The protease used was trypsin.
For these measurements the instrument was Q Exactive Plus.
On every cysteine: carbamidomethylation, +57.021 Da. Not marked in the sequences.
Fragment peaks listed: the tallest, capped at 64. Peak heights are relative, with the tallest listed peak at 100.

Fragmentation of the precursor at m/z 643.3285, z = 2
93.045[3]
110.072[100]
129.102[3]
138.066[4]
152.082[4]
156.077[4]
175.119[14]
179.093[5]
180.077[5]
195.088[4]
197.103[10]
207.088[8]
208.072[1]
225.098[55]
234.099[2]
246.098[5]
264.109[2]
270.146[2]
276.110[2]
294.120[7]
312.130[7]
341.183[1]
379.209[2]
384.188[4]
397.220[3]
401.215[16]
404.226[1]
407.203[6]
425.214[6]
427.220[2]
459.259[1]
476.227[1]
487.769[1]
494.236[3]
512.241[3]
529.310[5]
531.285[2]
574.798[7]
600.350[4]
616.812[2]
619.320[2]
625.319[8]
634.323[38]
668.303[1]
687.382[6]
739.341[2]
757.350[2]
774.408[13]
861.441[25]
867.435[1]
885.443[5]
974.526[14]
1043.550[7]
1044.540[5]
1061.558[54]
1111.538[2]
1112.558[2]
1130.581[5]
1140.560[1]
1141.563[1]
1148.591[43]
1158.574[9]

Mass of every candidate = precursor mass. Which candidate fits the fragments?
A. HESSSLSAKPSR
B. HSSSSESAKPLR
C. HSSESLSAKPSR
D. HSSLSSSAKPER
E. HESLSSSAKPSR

Option D: HSSLSSSAKPER.

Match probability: 99%
Ions assigned: 175.119: y1 | 401.215: y3 | 529.310: y4 | 600.350: y5 | 687.382: y6 | 774.408: y7 | 861.441: y8 | 974.526: y9 | 487.769: y9++ | 1061.558: y10 | 531.285: y10++ | 1148.591: y11 | 574.798: y11++ | 225.098: b2 | 312.130: b3 | 425.214: b4 | 512.241: b5 | 757.350: b8 | 885.443: b9 | 1111.538: b11 | 384.188: y3-NH3 | 1043.550: y10-H2O | 1044.540: y10-NH3 | 1130.581: y11-H2O | 207.088: b2-H2O | 294.120: b3-H2O | 407.203: b4-H2O | 494.236: b5-H2O | 668.303: b7-H2O | 739.341: b8-H2O | 867.435: b9-H2O | 197.103: a2 | 397.220: a4 | 634.323: prec-H2O++ | 110.072: immonium H